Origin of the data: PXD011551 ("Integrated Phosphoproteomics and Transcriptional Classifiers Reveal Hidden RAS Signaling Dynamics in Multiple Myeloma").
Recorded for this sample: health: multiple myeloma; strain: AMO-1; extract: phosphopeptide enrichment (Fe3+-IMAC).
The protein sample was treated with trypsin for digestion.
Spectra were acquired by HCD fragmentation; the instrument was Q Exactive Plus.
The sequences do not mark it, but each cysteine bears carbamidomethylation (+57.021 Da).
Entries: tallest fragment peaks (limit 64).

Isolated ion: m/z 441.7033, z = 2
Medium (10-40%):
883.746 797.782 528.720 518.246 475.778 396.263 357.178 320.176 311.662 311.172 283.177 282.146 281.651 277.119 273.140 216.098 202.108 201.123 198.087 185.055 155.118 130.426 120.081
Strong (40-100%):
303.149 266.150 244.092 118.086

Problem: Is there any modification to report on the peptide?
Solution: Yes. Modification entry: phosphorylation on S5.

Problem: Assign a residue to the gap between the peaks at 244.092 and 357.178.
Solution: A difference of 113.086 is observed; it matches leucine or isoleucine (L/I), residue mass 113.084.

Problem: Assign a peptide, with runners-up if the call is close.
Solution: NEIQS(+79.97)LV (strong)

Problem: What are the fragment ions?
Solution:
- 118.086: y(1)
- 216.098: a(2)
- 244.092: b(2)
- 357.178: b(3)

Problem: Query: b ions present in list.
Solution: b2 and b3.